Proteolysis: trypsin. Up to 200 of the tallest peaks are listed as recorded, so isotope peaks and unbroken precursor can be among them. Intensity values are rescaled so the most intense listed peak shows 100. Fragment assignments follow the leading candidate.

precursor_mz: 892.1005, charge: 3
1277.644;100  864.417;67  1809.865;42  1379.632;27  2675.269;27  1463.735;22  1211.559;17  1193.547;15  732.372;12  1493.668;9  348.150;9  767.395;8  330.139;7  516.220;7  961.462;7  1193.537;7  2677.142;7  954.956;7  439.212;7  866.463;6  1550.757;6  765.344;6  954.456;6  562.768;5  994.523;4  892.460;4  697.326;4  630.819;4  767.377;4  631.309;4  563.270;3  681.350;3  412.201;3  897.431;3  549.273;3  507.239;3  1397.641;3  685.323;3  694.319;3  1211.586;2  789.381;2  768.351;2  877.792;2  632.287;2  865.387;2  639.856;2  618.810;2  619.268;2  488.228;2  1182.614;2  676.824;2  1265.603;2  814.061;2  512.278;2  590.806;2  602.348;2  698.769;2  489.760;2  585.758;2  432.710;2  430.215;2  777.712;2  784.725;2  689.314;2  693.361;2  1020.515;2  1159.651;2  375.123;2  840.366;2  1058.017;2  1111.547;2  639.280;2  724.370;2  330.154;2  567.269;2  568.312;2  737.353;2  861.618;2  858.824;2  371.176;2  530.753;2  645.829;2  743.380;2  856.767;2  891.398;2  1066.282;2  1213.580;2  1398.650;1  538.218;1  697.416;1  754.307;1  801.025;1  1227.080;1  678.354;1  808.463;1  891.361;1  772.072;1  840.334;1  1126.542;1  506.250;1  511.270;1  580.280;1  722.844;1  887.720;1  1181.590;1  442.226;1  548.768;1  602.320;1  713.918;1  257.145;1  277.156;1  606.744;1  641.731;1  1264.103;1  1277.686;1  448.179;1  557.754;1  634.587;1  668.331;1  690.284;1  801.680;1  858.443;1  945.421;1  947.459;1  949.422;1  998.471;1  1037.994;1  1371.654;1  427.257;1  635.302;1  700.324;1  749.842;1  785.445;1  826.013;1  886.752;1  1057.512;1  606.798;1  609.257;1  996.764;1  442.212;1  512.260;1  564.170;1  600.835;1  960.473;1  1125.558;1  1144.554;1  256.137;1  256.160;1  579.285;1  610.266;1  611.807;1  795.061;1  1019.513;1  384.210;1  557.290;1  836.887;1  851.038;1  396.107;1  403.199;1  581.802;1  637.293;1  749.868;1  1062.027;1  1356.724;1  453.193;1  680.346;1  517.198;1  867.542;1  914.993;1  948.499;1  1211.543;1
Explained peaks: y3 at 439.212 | y4 at 567.269 | y5 at 680.346 | y6 at 767.395 | y7 at 866.463 | y8 at 994.523 | y9++ at 590.806 | y10 at 1277.644 | y11 at 1463.735 | y11++ at 732.372 | y12 at 1550.757 | b2 at 256.160 | b5 at 579.285 | b6 at 694.319 | b7 at 765.344 | b8 at 864.417 | b8++ at 432.710 | b9 at 961.462 | b10++ at 562.768 | b11 at 1211.559 | b12 at 1397.641 | b16++ at 954.456 | y4-H2O at 549.273 | y9-H2O++ at 581.802 | y10-NH3++ at 630.819 | y12-NH3++ at 767.377 | y14-NH3++ at 897.431 | b11-H2O at 1193.547 | b12-H2O at 1379.632 | a7 at 737.353 | b10++ isotope at 563.270 | b16++ isotope at 954.956 | b12 isotope at 1398.650
Best hit: [+57.0215]-VVHGEDAVPYSWPWQVSLQYEK
P(correct): 0.25
Other possibilities: VVH[+57.0215]GEDAVPYSWPWQVSLQYEK (0.25); VVHGED[+57.0215]AVPYSWPWQVSLQYEK (0.05); VVHGE[+57.0215]DAVPYSWPWQVSLQYEK (0.05)
The doubt is over which residue is modified.